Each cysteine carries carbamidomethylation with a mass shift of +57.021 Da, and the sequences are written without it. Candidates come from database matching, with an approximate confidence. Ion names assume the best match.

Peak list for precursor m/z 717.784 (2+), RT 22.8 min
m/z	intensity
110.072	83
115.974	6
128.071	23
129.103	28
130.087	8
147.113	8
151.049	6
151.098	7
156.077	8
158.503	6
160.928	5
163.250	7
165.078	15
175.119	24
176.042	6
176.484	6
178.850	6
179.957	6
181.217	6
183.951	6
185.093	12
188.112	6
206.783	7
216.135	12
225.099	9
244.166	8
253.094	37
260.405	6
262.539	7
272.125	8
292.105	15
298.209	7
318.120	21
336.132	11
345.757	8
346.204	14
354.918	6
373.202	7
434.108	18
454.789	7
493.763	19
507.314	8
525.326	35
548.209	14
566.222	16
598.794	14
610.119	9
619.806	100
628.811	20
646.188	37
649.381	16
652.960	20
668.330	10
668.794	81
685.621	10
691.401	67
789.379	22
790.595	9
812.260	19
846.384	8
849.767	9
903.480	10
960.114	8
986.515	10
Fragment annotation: 175.12 is y1 +R | 525.33 is y4 +PPR | 789.38 is y6 +PS(+79.97) | 253.09 is b2 +HD | 434.11 is b3 +T(+79.97) | 646.19 is b5 +PD | 507.31 is y4-H2O | 691.40 is y6-H3PO4 | 346.20 is y6-H3PO4²⁺ | 903.48 is y8-H3PO4 | 336.13 is b3-H3PO4 | 548.21 is b5-H3PO4 | 812.26 is b7-H3PO4 | 225.10 is a2 | 668.79 is parent-H3PO4²⁺ | 110.07 is immonium H
What it could be: {"HDT(+79.97)PDPS(+79.97)PPRR": 0.99}
Intensity explained: 46%; Cleavages seen: 5 of 10; Protein's organism: Mus musculus; Neutral mass: 1433.553 Da; Residues the ladder does not order: H1-D2, P4-D5, P6-S7, P8-R10

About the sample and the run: The sample material stems from Mus musculus. Proteins were subjected to digestion with trypsin. The experiment used LTQ Orbitrap Elite as its mass spectrometer.